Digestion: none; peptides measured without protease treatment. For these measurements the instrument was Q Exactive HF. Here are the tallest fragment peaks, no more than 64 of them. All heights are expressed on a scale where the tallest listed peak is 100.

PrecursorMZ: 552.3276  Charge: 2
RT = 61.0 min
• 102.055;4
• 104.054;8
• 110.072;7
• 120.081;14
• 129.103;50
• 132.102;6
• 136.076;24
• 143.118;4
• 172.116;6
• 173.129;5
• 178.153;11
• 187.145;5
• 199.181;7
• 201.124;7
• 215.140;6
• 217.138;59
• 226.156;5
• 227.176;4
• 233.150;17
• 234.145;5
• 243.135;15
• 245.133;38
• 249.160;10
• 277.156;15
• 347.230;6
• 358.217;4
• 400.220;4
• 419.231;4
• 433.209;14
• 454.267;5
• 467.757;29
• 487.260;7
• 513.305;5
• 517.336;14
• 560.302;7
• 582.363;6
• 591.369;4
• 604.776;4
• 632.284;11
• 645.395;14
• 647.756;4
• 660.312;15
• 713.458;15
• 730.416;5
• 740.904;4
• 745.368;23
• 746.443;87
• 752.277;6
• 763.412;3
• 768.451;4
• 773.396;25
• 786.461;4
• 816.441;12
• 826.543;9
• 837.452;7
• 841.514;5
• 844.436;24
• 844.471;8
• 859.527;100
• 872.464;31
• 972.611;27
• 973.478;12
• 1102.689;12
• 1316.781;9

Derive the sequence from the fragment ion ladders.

At charge 2+, a precursor m/z of 552.3276 gives a neutral mass of 1102.641 Da.

y ions, from the C-terminus, starting at water plus a proton (19.018):
y2 234.145: +215.127 = maybe K + S; order not shown
y3 347.230: +113.085 = L/I
y5 517.336: +170.106 = maybe A + V, or G + L/I; order not shown
y6 645.395: +128.059 = Q
y7 746.443: +101.048 = T
y8 859.527: +113.084 = L/I
y9 972.611: +113.084 = L/I
Taking the last y ion from MH+ leaves 131.04 = M

b ladder, read from the N-terminal end, beginning with a proton (1.007):
b2 245.133: +244.126 = maybe F + P, or L/I + M; order not shown
b3 358.217: +113.084 = L/I

These steps get as far as MLLTQ[170.106]L[215.127], leaving the gaps open. L is written for L/I.

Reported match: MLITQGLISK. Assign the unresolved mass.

- GL: calculated 170.106, observed 170.106
- SK: calculated 215.127, observed 215.127
Whole peptide: calculated 1102.642 Da, measured 1102.641.

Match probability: 0.99
Peak assignments:
234.145  y2
347.230  y3
517.336  y5
645.395  y6
746.443  y7
859.527  y8
972.611  y9
245.133  b2
358.217  b3
129.103  y1-18
841.514  y8-18
217.138  a2
400.220  int ITQG
104.054  imm M